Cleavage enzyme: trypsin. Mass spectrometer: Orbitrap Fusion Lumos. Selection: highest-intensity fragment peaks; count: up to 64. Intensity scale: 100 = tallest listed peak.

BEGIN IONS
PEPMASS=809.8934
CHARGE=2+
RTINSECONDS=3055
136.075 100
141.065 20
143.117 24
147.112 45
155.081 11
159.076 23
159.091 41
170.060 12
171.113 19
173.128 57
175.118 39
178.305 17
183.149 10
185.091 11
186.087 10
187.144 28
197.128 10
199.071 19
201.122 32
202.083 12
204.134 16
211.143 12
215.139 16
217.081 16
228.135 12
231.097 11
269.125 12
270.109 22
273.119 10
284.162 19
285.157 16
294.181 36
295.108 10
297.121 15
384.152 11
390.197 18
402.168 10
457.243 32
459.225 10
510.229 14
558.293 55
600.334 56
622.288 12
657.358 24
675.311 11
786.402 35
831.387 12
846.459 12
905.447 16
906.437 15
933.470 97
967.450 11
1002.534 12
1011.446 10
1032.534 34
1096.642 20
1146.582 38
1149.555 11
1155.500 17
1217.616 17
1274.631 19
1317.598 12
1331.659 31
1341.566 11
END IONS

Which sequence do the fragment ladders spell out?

At charge 2+, a precursor m/z of 809.8934 gives a neutral mass of 1617.772 Da.

y series (read from the C-terminus; start 19.018, water plus a proton):
y1 147.112: +128.094 = K
y2 294.181: +147.069 = F
y3 457.243: +163.062 = Y
y4 558.293: +101.050 = T
y5 657.358: +99.065 = V
y6 786.402: +129.044 = E
y7 933.470: +147.068 = F
y8 1032.534: +99.064 = V
y9 1146.582: +114.048 = N
y10 1217.616: +71.034 = A
y11 1274.631: +57.015 = G
y12 1331.659: +57.028 = G
MH+ - last y ion: 287.12 = maybe T + W; order not shown

Together the steps give (287.12 Da)GGANVFEVTYFK, with each open stretch written as its mass.

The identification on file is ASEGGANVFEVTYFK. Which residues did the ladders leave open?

287.12 = ASE (calculated 287.112)
The peptide's calculated mass is 1617.767 Da.

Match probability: 99%
Matched peaks:
| m/z | ion |
|---|---|
| 136.075 | imm. Y |
| 141.065 | b(2)-H2O+ |
| 147.112 | y(1)+ |
| 159.076 | b(2)+ |
| 173.128 | int VT-CO |
| 186.087 | int AN |
| 199.071 | int SE-H2O |
| 201.122 | int VT |
| 217.081 | int SE |
| 270.109 | b(3)-H2O+ |
| 285.157 | int ANV |
| 294.181 | y(2)+ |
| 384.152 | b(5)-H2O+ |
| 457.243 | y(3)+ |
| 558.293 | y(4)+ |
| 657.358 | y(5)+ |
| 786.402 | y(6)+ |
| 933.470 | y(7)+ |
| 1032.534 | y(8)+ |
| 1146.582 | y(9)+ |
| 1217.616 | y(10)+ |
| 1274.631 | y(11)+ |
| 1331.659 | y(12)+ |